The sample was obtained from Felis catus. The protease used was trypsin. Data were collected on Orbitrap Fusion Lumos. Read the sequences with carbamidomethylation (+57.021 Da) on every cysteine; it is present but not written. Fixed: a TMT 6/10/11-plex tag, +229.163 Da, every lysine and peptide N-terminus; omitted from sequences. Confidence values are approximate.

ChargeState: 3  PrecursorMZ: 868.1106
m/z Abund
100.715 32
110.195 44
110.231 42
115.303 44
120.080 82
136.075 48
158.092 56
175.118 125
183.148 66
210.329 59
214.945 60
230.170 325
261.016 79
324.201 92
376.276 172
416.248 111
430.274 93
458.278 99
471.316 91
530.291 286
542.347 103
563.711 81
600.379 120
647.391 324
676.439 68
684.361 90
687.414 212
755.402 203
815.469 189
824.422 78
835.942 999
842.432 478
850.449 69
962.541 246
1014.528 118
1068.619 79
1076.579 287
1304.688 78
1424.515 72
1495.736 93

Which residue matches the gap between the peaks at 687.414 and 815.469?
The separation is 128.055, consistent with glutamine (Q) at residue mass 128.059.

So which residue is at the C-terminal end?
Arginine, R.

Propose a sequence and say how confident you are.
WNPGASPSNTGEVNFQSGIIAAR
Confidence: confident, 99%

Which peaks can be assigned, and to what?
immonium F (120.080), y1-17 (158.092), y1 (175.118), cleaved tag (230.170), b1 (416.248), y4 (430.274), b2 (530.291), y6 (600.379), b4 (684.361), y7 (687.414), b5 (755.402), y8 (815.469), b6-18 (824.422), b6 (842.432), y9 (962.541), y10 (1076.579), y12 (1304.688)